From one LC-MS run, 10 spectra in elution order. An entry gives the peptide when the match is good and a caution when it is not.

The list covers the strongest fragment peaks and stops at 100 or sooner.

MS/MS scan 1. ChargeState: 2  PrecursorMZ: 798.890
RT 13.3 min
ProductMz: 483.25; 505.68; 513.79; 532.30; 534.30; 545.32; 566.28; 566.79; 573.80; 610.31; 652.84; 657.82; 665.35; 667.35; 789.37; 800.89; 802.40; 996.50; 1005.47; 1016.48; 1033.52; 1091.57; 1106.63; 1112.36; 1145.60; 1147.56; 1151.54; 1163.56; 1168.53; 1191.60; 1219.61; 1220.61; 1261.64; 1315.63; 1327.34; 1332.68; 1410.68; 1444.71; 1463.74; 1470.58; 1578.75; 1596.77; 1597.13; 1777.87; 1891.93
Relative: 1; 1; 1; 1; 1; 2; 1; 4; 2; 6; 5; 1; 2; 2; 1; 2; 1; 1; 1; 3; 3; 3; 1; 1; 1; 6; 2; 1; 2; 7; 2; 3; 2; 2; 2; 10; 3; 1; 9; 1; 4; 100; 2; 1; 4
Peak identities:
m/z 566.28: b11-NH3(2+)
m/z 610.31: b12(2+)
m/z 1005.47: y10
m/z 1168.53: y11
m/z 1191.60: a12
m/z 1219.61: b12
m/z 1220.61: b12+i
m/z 1332.68: b13
m/z 1410.68: y13
m/z 1463.74: b14
m/z 1596.77: precursor
Candidates:
1. SVNKYRGTAGNALMD (prob. 0.90)
Modified residues: none
Molecular formula: C66H109N21O23S
Bonds covered: 6 of 14
Protein: Fibrinogen beta chain (FGB, P02675)
Position in protein: 371-385
Residues the ladder does not order: S1-V2, N3-K4, R6-A12

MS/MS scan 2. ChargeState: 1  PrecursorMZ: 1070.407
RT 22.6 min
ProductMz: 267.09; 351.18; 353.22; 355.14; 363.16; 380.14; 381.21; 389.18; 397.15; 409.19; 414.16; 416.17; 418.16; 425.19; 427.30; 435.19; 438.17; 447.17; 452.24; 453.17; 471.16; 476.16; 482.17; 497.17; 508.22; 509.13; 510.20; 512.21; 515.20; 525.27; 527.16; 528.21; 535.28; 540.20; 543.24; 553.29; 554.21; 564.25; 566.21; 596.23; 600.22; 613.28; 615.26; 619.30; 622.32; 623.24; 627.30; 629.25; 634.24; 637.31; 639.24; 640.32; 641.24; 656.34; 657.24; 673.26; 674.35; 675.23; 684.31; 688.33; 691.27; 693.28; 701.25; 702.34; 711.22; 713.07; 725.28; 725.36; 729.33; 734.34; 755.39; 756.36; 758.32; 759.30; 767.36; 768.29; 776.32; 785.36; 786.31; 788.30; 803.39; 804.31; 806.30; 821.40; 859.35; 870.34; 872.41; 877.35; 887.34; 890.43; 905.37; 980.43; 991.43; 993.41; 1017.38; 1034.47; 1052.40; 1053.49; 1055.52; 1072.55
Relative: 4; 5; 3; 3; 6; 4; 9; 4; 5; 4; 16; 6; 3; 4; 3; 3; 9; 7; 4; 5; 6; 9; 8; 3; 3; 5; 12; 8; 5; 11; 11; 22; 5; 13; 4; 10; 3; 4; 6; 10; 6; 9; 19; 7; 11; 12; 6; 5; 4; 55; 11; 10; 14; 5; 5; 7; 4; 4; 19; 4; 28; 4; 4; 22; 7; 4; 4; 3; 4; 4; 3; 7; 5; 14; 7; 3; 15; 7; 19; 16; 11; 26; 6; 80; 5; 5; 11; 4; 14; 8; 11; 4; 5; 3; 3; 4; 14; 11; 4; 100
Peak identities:
m/z 267.09: y2
m/z 363.16: int GGFT
m/z 380.14: b3
m/z 414.16: y3
m/z 453.17: y4-H2O
m/z 510.20: y5-H2O
m/z 528.21: y5
m/z 600.22: b5
m/z 629.25: a6
m/z 639.24: b6-H2O
m/z 657.24: b6
m/z 673.26: y6-H2O
m/z 691.27: y6
m/z 776.32: a7
m/z 786.31: b7-H2O
m/z 788.30: y7-H2O
m/z 804.31: b7
m/z 806.30: y7
m/z 887.34: b8-H2O
m/z 905.37: b8
m/z 1052.40: precursor-H2O
Candidates:
1. TYDYGGFTM[+15.9949] (prob. 0.99)
Modified residues: oxidation on M9
Molecular formula: C48H63N9O17S
Bonds covered: 7 of 8
Protein: Heterogeneous nuclear ribonucleoprotein K (HNRNPK, P61978)
Position in protein: 233-241
Residues the ladder does not order: T1-Y2

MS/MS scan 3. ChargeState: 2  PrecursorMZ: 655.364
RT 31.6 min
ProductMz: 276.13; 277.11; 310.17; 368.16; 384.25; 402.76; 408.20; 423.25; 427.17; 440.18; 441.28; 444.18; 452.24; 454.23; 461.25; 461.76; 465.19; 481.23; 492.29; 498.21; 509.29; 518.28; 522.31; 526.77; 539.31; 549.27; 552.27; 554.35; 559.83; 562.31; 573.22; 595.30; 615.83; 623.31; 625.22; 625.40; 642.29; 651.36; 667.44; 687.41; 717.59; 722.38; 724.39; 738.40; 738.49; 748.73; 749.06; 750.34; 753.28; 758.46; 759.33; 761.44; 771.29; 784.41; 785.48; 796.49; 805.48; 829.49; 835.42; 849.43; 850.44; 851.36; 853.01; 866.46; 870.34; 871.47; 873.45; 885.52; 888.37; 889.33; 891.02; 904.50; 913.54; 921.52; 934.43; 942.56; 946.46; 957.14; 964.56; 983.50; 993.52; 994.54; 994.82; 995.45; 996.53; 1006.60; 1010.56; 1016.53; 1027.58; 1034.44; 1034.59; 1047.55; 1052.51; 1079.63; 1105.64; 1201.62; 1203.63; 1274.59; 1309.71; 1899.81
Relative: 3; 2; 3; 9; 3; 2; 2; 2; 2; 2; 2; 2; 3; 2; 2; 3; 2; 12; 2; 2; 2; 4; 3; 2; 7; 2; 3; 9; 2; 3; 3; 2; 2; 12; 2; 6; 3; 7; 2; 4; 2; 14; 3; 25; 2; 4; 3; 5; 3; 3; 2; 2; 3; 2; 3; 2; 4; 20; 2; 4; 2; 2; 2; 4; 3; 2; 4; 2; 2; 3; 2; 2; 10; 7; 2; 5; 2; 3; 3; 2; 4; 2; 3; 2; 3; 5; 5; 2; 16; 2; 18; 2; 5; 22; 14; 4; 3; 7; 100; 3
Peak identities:
m/z 276.13: y2
m/z 368.16: b3
m/z 452.24: b9-H2O(2+)
m/z 461.25: b9(2+)
m/z 481.23: b4
m/z 509.29: b10-NH3(2+)
m/z 552.27: b5
m/z 623.31: b6
m/z 687.41: y6
m/z 722.38: b7
m/z 758.46: y7
m/z 829.49: y8
m/z 850.44: b8
m/z 904.50: b9-NH3
m/z 921.52: b9
m/z 942.56: y9
m/z 1006.60: a10
m/z 1034.59: b10
m/z 1079.63: y10
m/z 1105.64: b11
m/z 1309.71: precursor
Candidates:
1. TEHLAAVKAIAW (prob. 0.99)
Modified residues: none
Molecular formula: C61H96N16O16
Bonds covered: 10 of 11
Protein: Fizzy-related protein homolog (FZR1, Q9UM11)
Position in protein: 352-363
Residues the ladder does not order: T1-E2

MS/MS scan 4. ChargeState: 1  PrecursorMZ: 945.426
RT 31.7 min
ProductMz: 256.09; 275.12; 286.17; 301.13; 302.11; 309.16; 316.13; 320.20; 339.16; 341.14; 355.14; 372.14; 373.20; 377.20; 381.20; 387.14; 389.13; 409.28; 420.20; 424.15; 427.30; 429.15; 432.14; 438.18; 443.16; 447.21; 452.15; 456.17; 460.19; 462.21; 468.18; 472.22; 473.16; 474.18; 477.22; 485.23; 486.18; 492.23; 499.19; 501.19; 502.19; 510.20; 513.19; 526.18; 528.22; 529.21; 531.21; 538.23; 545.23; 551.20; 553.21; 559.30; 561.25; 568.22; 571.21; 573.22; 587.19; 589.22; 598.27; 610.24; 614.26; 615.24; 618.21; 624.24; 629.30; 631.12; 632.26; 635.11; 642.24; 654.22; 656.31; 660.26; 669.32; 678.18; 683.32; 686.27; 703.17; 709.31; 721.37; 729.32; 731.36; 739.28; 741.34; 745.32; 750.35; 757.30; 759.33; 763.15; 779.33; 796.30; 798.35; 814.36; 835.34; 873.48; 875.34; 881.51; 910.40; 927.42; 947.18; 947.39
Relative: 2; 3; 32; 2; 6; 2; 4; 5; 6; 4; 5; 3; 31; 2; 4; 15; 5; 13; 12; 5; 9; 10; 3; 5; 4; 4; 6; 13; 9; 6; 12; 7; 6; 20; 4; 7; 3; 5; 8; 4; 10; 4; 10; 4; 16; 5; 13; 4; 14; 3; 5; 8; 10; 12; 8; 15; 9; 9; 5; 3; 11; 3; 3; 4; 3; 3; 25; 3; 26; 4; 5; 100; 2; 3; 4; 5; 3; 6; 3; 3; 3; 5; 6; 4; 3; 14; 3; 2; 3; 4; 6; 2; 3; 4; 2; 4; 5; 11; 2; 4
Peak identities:
m/z 286.17: y3
m/z 373.20: y4
m/z 387.14: b4
m/z 389.13: int DWS
m/z 502.19: int EADW
m/z 545.23: a5
m/z 559.30: y5
m/z 573.22: b5
m/z 632.26: a6
m/z 642.24: b6-H2O
m/z 656.31: y6-H2O
m/z 660.26: b6
m/z 739.28: b7-H2O
m/z 745.32: y7
m/z 757.30: b7
m/z 796.30: b8-H2O
m/z 814.36: b8
m/z 927.42: precursor-H2O
Candidates:
1. AEADWSPGL (prob. 0.99)
Modified residues: none
Molecular formula: C42H60N10O15
Bonds covered: 6 of 8
Protein: Deoxynucleoside triphosphate triphosphohydrolase SAMHD1 (SAMHD1, Q9Y3Z3)
Position in protein: 28-36
Residues the ladder does not order: A1-E2, A3-D4

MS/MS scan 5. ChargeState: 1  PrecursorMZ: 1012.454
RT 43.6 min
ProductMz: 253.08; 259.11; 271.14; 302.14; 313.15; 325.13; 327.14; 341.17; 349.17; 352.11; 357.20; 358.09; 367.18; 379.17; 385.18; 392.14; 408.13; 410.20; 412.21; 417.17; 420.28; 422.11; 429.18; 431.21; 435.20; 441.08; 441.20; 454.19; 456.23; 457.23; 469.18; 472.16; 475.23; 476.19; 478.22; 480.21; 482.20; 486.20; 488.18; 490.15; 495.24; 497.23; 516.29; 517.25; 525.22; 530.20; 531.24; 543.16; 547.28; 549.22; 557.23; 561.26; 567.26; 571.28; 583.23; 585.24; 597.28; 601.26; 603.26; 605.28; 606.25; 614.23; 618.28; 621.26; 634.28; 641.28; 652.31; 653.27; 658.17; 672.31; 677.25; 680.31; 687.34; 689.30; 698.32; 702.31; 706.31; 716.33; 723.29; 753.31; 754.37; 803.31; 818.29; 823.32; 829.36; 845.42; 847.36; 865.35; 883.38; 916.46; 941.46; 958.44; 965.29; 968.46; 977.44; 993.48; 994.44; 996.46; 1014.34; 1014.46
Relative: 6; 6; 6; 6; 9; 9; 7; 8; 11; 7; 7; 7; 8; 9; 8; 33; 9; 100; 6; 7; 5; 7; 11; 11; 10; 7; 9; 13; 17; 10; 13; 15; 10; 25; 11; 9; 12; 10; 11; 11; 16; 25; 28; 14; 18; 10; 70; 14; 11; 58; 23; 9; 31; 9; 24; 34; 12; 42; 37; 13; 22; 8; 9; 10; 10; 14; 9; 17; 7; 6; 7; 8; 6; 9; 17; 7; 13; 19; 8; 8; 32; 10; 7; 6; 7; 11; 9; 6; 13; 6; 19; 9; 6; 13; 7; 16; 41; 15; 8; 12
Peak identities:
m/z 313.15: y2
m/z 410.20: y3
m/z 429.18: b4
m/z 497.23: y4
m/z 585.24: b6-H2O
m/z 603.26: b6
m/z 641.28: y6
m/z 754.37: y7
m/z 829.36: b8-H2O
m/z 847.36: b8
m/z 994.44: precursor-H2O
Candidates:
1. EEIGSSPFF (prob. 0.99)
Modified residues: none
Molecular formula: C47H65N9O16
Bonds covered: 7 of 8
Protein: Leupaxin (LPXN, O60711)
Position in protein: 183-191
Residues the ladder does not order: none

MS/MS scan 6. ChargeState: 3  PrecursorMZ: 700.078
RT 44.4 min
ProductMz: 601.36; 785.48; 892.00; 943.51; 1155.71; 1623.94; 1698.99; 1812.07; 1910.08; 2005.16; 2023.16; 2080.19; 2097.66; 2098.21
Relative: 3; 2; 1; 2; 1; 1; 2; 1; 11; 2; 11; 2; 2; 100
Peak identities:
m/z 601.36: y7
m/z 943.51: b9
m/z 1155.71: y13
m/z 1910.08: b20
m/z 2005.16: b21-H2O
m/z 2023.16: b21
m/z 2098.21: precursor
Candidates:
1. SSLLEKGLDGAKKAVGGLGKLG (prob. 0.60)

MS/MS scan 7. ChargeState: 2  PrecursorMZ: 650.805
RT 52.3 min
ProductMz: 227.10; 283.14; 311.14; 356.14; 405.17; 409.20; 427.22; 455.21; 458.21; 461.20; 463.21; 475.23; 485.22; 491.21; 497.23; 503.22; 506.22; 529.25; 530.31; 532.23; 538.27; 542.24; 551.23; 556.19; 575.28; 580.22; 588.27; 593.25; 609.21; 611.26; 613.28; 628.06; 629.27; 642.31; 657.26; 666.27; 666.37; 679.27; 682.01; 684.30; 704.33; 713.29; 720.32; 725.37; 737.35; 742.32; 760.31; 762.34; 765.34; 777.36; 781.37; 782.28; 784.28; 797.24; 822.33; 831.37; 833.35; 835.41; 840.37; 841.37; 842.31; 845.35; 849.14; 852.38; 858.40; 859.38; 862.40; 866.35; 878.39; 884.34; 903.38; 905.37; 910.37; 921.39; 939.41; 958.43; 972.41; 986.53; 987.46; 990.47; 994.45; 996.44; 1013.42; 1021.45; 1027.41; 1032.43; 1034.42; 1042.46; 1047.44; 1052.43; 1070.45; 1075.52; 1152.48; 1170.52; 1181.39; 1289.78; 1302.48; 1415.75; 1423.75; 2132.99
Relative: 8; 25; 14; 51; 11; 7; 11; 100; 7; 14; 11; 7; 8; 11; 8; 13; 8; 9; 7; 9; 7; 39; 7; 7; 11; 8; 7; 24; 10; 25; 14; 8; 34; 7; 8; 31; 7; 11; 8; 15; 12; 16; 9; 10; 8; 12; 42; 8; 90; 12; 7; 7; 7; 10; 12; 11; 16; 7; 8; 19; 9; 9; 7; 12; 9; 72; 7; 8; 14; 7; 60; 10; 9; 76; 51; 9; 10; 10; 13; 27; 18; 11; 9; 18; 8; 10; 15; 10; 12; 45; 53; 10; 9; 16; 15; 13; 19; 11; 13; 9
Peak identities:
m/z 283.14: a2
m/z 311.14: b2
m/z 356.14: int PEE
m/z 405.17: int VSSM
m/z 455.21: int PEEV
m/z 542.24: int PEEVS
m/z 629.27: int PEEVSS
m/z 666.27: b5
m/z 737.35: a6
m/z 765.34: b6
m/z 852.38: b7
m/z 921.39: b8-H2O
m/z 939.41: b8
m/z 990.47: y9
m/z 1042.46: a9
m/z 1052.43: b9-H2O
m/z 1070.45: b9
Candidates:
1. FYPEEVSSMVL (prob. 0.99)
Modified residues: none
Molecular formula: C60H89N11O19S
Bonds covered: 6 of 10
Protein: Heat shock cognate 71 kDa protein (HSPA8, P11142)
Position in protein: 114-124
Residues the ladder does not order: F1-Y2, P3-E5, V10-L11

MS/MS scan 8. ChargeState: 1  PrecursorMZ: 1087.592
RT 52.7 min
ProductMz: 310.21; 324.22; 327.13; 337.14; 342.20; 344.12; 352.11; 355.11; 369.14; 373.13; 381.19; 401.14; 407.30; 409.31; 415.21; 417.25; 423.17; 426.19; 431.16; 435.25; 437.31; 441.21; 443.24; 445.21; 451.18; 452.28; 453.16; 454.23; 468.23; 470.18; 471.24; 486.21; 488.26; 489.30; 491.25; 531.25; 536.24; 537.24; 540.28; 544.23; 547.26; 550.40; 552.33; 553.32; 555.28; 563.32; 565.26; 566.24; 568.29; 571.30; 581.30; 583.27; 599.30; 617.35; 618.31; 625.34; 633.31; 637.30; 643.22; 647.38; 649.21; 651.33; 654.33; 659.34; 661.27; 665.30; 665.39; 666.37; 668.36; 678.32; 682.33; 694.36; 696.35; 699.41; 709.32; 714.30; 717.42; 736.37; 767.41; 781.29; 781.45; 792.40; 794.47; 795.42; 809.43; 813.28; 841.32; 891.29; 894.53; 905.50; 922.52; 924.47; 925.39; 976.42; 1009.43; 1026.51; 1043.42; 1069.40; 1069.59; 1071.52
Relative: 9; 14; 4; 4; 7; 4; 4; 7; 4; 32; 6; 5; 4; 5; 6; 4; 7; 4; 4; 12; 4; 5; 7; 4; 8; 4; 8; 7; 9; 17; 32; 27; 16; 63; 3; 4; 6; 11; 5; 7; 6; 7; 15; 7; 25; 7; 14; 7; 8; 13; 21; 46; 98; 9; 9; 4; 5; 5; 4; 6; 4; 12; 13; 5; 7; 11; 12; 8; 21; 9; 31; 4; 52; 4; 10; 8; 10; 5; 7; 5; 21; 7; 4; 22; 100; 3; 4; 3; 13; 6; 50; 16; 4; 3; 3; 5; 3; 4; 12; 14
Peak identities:
m/z 324.22: int PLI
m/z 342.20: b3
m/z 355.11: int DEQ-H2O
m/z 373.13: int DEQ
m/z 443.24: a4
m/z 452.28: int QPLI
m/z 470.18: int DEQP
m/z 471.24: b4
m/z 486.21: int IDEQ
m/z 489.30: y4
m/z 571.30: a5
m/z 581.30: b5-H2O
m/z 599.30: b5
m/z 617.35: y5
m/z 668.36: a6
m/z 678.32: b6-H2O
m/z 696.35: b6
m/z 781.45: a7
m/z 792.40: b7-NH3
m/z 809.43: b7
m/z 905.50: b8-NH3
m/z 922.52: b8
m/z 1069.59: precursor-H2O
Candidates:
1. IIDEQPLIF (prob. 0.99)
Modified residues: none
Molecular formula: C52H82N10O15
Bonds covered: 6 of 8
Protein: LIM and senescent cell antigen-like-containing domain protein 1 (LIMS1, P48059)
Position in protein: 141-149
Residues the ladder does not order: I1-D3

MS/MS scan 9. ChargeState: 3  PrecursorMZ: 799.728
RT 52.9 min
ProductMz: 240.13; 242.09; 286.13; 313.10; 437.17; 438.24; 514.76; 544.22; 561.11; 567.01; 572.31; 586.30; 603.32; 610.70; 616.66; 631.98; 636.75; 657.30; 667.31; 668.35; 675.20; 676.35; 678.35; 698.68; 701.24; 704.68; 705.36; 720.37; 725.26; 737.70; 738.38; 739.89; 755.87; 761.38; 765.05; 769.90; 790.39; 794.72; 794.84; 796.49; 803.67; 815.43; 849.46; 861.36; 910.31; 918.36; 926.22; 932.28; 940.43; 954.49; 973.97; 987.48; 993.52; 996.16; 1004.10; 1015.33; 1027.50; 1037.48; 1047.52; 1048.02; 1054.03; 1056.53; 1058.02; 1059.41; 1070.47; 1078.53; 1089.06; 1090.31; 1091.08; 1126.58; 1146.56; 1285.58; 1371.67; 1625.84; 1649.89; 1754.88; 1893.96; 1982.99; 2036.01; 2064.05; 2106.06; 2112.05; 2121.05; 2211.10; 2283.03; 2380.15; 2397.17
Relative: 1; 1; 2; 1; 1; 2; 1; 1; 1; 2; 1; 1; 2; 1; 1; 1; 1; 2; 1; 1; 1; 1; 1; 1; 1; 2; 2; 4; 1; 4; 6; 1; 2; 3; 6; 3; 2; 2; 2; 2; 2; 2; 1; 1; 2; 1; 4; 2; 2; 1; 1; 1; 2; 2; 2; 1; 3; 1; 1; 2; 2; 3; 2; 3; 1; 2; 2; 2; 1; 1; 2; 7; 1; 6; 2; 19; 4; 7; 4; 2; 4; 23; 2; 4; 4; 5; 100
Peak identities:
m/z 286.13: b3
m/z 676.35: y6
m/z 704.68: y20(3+)
m/z 720.37: y14(2+)
m/z 737.70: y21(3+)
m/z 761.38: y15-NH3(2+)
m/z 769.90: y15(2+)
m/z 940.43: b9-H2O
m/z 973.97: b19-H2O(2+)
m/z 1027.50: y9
m/z 1047.52: y20-H2O(2+)
m/z 1048.02: y20-NH3(2+)
m/z 1056.53: y20(2+)
m/z 1089.06: b21(2+)
m/z 1126.58: y10
m/z 1146.56: b22(2+)
m/z 1625.84: y16
m/z 1754.88: y17
m/z 1982.99: y19
m/z 2036.01: a20
m/z 2064.05: b20
m/z 2112.05: y20
m/z 2211.10: y21
m/z 2397.17: precursor
Candidates:
1. DAVEDLESVGKGAVHDVKDVLDS (prob. 0.99)
Modified residues: none
Molecular formula: C101H165N27O40
Bonds covered: 13 of 22
Protein: Dermcidin (DCD, P81605)
Position in protein: 86-108
Residues the ladder does not order: D1-A2, D5-L6, G10-A13, H15-V17, K18-V20

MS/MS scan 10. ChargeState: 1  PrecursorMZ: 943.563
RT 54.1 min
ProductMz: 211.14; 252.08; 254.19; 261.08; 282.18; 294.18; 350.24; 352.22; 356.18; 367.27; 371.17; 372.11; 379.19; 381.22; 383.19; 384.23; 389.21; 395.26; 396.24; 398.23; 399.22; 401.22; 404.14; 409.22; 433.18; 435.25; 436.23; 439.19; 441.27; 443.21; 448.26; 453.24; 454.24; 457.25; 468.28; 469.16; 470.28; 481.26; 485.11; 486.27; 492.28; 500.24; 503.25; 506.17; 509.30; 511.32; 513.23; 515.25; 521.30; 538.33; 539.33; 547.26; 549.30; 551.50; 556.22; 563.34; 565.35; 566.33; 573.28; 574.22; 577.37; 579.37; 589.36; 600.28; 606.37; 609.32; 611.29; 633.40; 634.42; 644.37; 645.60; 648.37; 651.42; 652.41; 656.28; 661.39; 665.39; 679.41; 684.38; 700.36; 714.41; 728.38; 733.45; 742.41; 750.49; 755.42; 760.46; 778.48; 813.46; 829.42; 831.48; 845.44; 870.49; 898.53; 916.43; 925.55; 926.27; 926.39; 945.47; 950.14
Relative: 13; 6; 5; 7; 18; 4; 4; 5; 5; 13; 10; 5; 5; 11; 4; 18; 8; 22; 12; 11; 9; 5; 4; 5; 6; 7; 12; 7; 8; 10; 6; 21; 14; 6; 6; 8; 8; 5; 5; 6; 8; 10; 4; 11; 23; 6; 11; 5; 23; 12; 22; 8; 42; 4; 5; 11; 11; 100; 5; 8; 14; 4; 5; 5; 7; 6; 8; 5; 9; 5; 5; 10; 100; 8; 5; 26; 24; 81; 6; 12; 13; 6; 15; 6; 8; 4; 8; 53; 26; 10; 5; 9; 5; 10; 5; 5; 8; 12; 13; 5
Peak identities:
m/z 211.14: b2
m/z 254.19: a3
m/z 282.18: b3
m/z 367.27: a4
m/z 384.23: int NGIV
m/z 395.26: b4
m/z 435.25: y4
m/z 453.24: int PAING
m/z 492.28: b5-NH3
m/z 509.30: b5
m/z 538.33: a6
m/z 549.30: y5
m/z 566.33: b6
m/z 651.42: a7
m/z 661.39: b7-H2O
m/z 679.41: b7
m/z 750.49: a8
m/z 760.46: b8-H2O
m/z 778.48: b8
m/z 813.46: y8-NH3
m/z 925.55: precursor-H2O
Candidates:
1. LPAINGIVF (prob. 0.99)
Modified residues: none
Molecular formula: C46H74N10O11
Bonds covered: 7 of 8
Residues the ladder does not order: L1-P2

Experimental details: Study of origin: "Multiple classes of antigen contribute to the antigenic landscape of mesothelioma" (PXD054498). This one is from Homo sapiens. Recorded for this sample: material: pleural effusion cells; clinical group: epithelioid malignant pleural mesothelioma; extract: HLA class I peptides (W6/32 immunoprecipitation). Which protease was used? None; the peptides were measured undigested. The measurements were made on Bruker Daltonics timsTOF series.